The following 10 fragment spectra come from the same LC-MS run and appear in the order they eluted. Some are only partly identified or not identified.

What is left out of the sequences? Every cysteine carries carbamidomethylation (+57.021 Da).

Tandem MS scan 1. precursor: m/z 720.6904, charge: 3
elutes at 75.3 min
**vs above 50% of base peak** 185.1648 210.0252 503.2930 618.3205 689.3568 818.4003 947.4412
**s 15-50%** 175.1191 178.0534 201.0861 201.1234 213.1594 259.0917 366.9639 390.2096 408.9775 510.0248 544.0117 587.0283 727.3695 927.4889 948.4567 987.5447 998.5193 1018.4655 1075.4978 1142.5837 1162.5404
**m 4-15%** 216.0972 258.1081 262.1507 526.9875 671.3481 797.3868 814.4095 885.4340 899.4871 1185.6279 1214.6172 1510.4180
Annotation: 175.1191 -> y_1 +R; 262.1507 -> y_2 +S; 390.2096 -> y_3 +Q; 503.2930 -> y_4 +I; 618.3205 -> y_5 +D; 689.3568 -> y_6 +A; 818.4003 -> y_7 +E; 947.4412 -> y_8 +E; 1075.4978 -> y_10 +GA; 1162.5404 -> y_11 +S; 213.1594 -> b_2 +IV; 727.3695 -> b_6; 814.4095 -> b_7 +S; 927.4889 -> b_8 +L; 998.5193 -> b_9 +A; 1142.5837 -> b_11 +SG; 671.3481 -> y_6-H2O; 185.1648 -> a_2; 201.0861 -> int AE; 201.1234 -> int SL; 216.0972 -> int QS; 258.1081 -> int GAE; 259.0917 -> int EE
Best hit: IVDQRN[Deamidated]SLASGAEEADIQSR
Conf.: medium, 80%
Other possibilities: IVDQ[Deamidated]RNSLASGAEEADIQSR (very low, 10%)
Same sequence; the site is what is uncertain.
Neutral mass: 2159.049 Da

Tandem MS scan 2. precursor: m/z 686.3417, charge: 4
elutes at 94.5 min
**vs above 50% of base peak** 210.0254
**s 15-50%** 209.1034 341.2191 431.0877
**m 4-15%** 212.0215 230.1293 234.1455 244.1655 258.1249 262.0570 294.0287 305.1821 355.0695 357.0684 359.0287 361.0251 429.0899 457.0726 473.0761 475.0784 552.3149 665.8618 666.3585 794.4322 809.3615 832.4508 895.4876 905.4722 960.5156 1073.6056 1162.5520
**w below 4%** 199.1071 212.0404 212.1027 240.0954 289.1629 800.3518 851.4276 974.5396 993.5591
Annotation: 244.1655 -> y_2 +PK; 341.2191 -> y_3 +P; 552.3149 -> y_5 +PN; 794.4322 -> y_7 +EL; 895.4876 -> y_8 +T; 974.5396 -> y_9-H2O; 809.3615 -> b_16-H2O(2+)
Best hit: GGETTHEALAEHAETTLPTELPNPPK as its M+2 isotope
Conf.: low, 60%
Other possibilities: none of these (low, 40%)
Neutral mass: 2741.338 Da (M+2 peak)

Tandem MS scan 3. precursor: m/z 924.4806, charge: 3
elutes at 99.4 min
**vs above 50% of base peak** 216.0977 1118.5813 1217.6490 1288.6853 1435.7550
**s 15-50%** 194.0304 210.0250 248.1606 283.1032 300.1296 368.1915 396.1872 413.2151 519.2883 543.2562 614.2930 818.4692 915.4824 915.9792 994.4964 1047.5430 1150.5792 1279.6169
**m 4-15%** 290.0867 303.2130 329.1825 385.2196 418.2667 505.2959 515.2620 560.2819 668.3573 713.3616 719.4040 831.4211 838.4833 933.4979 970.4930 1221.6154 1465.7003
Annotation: 248.1606 -> y_2 +TK; 418.2667 -> y_4 +GI; 505.2959 -> y_5 +S; 668.3573 -> y_6 +Y; 831.4211 -> y_7 +Y; 994.4964 -> y_8 +Y; 1150.5792 -> y_10 +GV; 1279.6169 -> y_11 +E; 1465.7003 -> y_12 +W; 1221.6154 -> y_20(2+); 216.0977 -> b_2 +TN; 329.1825 -> b_3 +L; 838.4833 -> b_7; 970.4930 -> b_16(2+); 1288.6853 -> b_11-NH3
Best hit: TNLPQRKPQNQWEGVYYYSGITK as its M+1 isotope
Conf.: fairly high, 90%
Neutral mass: 2770.420 Da (M+1 peak)
Order not shown by the fragments: T1-N2, P4-K7, P8-Q11, G14-V15, G20-I21, T22-K23

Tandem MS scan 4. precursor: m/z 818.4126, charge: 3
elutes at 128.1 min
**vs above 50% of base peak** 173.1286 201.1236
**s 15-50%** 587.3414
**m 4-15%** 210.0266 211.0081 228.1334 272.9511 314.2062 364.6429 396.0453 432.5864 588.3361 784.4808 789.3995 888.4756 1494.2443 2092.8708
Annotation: 587.3414 -> y_4; 789.3995 -> y_6 +SD; 888.4756 -> y_7 +V; 201.1236 -> b_2 +TV; 314.2062 -> b_3 +L; 173.1286 -> a_2; 228.1334 -> int LN
Best hit: TVLNEDFARPSFWVSDFRHK as its M+2 isotope
Conf.: fairly high, 85%
Other possibilities: none of these (very low, 15%)
Neutral mass: 2452.216 Da (M+2 peak)
Order not shown by the fragments: T1-V2, N4-W13, S15-D16, F17-K20

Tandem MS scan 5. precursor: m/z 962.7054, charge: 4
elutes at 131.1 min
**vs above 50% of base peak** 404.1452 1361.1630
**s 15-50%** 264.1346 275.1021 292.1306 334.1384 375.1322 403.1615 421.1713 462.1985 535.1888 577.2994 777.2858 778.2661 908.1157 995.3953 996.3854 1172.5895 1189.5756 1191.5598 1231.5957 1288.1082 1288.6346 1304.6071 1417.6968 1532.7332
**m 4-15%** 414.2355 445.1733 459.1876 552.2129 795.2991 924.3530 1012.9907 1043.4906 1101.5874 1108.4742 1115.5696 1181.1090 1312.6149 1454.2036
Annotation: 577.2994 -> y_5; 1189.5756 -> y_11; 1304.6071 -> y_12 +D; 1012.9907 -> y_18(2+); 1312.6149 -> y_23(2+); 1361.1630 -> y_24(2+) +P; 1417.6968 -> y_25(2+) +L; 292.1306 -> b_2 +QY; 421.1713 -> b_3 +E; 552.2129 -> b_4 +M; 795.2991 -> b_6 +QD; 275.1021 -> b_2-NH3; 403.1615 -> b_3-H2O; 404.1452 -> b_3-NH3; 535.1888 -> b_4-NH3; 777.2858 -> b_6-H2O; 778.2661 -> b_6-NH3; 924.3530 -> b_7-H2O; 995.3953 -> b_8-H2O; 996.3854 -> b_8-NH3; 1108.4742 -> b_9-H2O; 264.1346 -> a_2; 334.1384 -> int DFA; 375.1322 -> int MQD; 462.1985 -> int QDFA
Best hit: QYEMQDFALPDLELEKPRHSDDGPRGNMPYGLQ as its M+1 isotope
Conf.: fairly high, 90%
Neutral mass: 3846.792 Da (M+1 peak)
Order not shown by the fragments: Q1-Y2, Q5-D6, F7-A8, D11-E15, K16-D21, G23-M28, P29-Q33

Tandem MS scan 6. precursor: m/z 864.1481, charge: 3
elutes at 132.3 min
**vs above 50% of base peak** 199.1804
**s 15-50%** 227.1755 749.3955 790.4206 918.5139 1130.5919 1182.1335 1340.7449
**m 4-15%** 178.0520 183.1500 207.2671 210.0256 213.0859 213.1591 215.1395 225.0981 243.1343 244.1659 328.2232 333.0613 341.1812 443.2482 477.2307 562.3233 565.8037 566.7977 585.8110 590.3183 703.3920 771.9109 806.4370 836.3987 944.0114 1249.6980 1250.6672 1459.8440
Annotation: 790.4206 -> y_7; 918.5139 -> y_8 +K; 1130.5919 -> y_10 +PD; 565.8037 -> y_10(2+); 1340.7449 -> y_12 +PL; 1182.1335 -> y_20(2+); 227.1755 -> b_2 +LL; 328.2232 -> b_3 +T; 443.2482 -> b_4 +D; 590.3183 -> b_5 +F; 703.3920 -> b_6 +L; 1249.6980 -> b_10; 1459.8440 -> b_12 +PL; 944.0114 -> b_16(2+); 199.1804 -> a_2; 562.3233 -> a_5; 213.0859 -> int PD; 215.1395 -> int LT; 341.1812 -> int PDK; 477.2307 -> int LTDF
Best hit: LLTDFLYQRVPLPDKSCAAILR as its M+1 isotope
Conf.: medium, 75%
Other possibilities: LLTDFLYQRVPLPDKSCAALIR as its M+1 isotope (very low, 15%)
Leucine and isoleucine cannot be told apart here.
Neutral mass: 2589.422 Da (M+1 peak)

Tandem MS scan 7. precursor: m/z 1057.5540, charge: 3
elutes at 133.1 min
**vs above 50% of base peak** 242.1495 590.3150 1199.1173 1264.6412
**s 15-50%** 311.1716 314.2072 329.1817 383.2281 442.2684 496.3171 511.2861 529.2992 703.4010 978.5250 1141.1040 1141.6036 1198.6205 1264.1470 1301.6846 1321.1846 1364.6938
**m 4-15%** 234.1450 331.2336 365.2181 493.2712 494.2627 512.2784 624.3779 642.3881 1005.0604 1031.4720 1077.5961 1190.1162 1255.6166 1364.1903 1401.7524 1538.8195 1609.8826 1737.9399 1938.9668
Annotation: 234.1450 -> y_2 +SK; 493.2712 -> y_5 +STA; 590.3150 -> y_6 +P; 703.4010 -> y_7 +L; 978.5250 -> y_9 +FQ; 1077.5961 -> y_10 +V; 1301.6846 -> y_12 +SH; 1141.1040 -> y_22(2+); 1198.6205 -> y_23(2+) +N[Deamidated]; 1264.1470 -> y_24(2+) +M; 1364.1903 -> y_26(2+) +SL; 314.2072 -> b_3 +SLL; 442.2684 -> b_4 +Q; 529.2992 -> b_5 +S; 642.3881 -> b_6 +L; 1190.1162 -> y_23-NH3(2+); 1255.6166 -> y_24-NH3(2+); 511.2861 -> b_5-H2O; 512.2784 -> b_5-NH3; 624.3779 -> b_6-H2O; 242.1495 -> int LQ; 311.1716 -> int LQS-H2O; 329.1817 -> int LQS; 1141.6036 -> y_22(2+) iso1; 1199.1173 -> y_23(2+) iso1; 1264.6412 -> y_24(2+) iso1; 1364.6938 -> y_26(2+) iso1
Best hit: SLLQSLMN[Deamidated]GTDSAIKAHVSHVFQLPSTASK as its M+2 isotope
Conf.: fairly high, 90%
Neutral mass: 3169.640 Da (M+2 peak)
Order not shown by the fragments: S1-L3, G9-V18, S19-H20, F22-Q23, S26-A28, S29-K30

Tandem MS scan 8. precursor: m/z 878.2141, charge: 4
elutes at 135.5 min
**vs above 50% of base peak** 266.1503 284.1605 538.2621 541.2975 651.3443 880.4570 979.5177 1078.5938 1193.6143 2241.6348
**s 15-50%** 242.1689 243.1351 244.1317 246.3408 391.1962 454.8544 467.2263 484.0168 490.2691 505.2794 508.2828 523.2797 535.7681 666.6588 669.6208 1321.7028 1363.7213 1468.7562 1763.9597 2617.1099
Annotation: 467.2263 -> y_3 +YER; 538.2621 -> y_4 +A; 651.3443 -> y_5 +I; 880.4570 -> y_7 +TQ; 979.5177 -> y_8 +V; 490.2691 -> y_8(2+); 1078.5938 -> y_9 +V; 1193.6143 -> y_10 +D; 1321.7028 -> y_11 +K; 1468.7562 -> y_12 +F; 523.2797 -> y_13(3+) +V; 1763.9597 -> y_15 +PV; 1363.7213 -> y_24(2+); 243.1351 -> b_2 +EI; 508.2828 -> b_5-H2O; 266.1503 -> int PSV-H2O; 284.1605 -> int PSV; 391.1962 -> int FKD; 541.2975 -> int PSVGSL
Best hit: EIPSVGSLPDNTSPTHIPVVFKDVVTQIAYER as its M+1 isotope
Conf.: fairly high, 90%
Neutral mass: 3508.827 Da (M+1 peak)
Order not shown by the fragments: E1-I2, P3-L8, P9-I17, P18-V19, T26-Q27, Y30-R32

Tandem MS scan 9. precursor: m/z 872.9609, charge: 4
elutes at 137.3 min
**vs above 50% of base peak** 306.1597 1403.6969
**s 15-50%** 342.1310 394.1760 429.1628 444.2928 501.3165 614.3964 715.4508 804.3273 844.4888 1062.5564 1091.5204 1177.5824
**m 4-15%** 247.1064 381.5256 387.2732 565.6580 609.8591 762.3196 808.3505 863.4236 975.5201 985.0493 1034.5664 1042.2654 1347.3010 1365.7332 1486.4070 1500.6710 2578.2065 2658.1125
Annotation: 387.2732 -> y_3 +VLR; 444.2928 -> y_4 +G; 501.3165 -> y_5 +G; 614.3964 -> y_6 +I; 715.4508 -> y_7 +T; 844.4888 -> y_8 +E; 975.5201 -> y_9 +M; 1062.5564 -> y_10 +S; 1177.5824 -> y_11 +D; 1403.6969 -> y_13 +PE; 1034.5664 -> b_18-NH3(2+); 342.1310 -> int PED; 429.1628 -> int PEDS
Best hit: DLKPIILGIRDNPEFYTVPEDSMETIGGVLR as its M+1 isotope
Conf.: fairly high, 90%
Neutral mass: 3487.814 Da (M+1 peak)
Order not shown by the fragments: D1-V18, P19-E20, V29-R31

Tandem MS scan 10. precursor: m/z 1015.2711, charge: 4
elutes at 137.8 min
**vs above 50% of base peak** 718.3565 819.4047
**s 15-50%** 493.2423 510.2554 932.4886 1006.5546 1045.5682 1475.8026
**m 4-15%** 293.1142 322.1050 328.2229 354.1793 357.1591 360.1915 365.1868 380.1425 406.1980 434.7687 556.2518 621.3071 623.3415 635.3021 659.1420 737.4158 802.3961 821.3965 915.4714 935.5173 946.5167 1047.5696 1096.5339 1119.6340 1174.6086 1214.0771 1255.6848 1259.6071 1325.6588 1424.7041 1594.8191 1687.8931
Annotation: 365.1868 -> y_3 +SMK; 493.2423 -> y_4 +Q; 621.3071 -> y_5 +Q; 718.3565 -> y_6 +P; 819.4047 -> y_7 +T; 932.4886 -> y_8 +L; 1045.5682 -> y_9 +L; 1174.6086 -> y_10 +E; 1424.7041 -> y_12 +SY; 556.2518 -> b_5; 1096.5339 -> b_11; 1259.6071 -> b_12 +Y; 915.4714 -> y_8-NH3; 293.1142 -> int EY; 328.2229 -> int LLT; 354.1793 -> int PQQ; 380.1425 -> int SYE; 406.1980 -> int LEY
Best hit: YGPTHGLGALEYLNTVPQHALSGALASYELLTPQQSMK as its M+2 isotope
Conf.: fairly high, 85%
Other possibilities: none of these (very low, 15%)
Neutral mass: 4057.055 Da (M+2 peak)
Order not shown by the fragments: Y1-H5, G6-E11, L13-A26, S27-Y28, S36-K38

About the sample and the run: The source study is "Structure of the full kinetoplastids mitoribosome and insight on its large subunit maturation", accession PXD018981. The study covers Leishmania tarentolae and Trypanosoma cruzi cruzi. Peptides were generated by digestion with trypsin. The peptide ions were fragmented by HCD; the mass spectrometer was Q Exactive.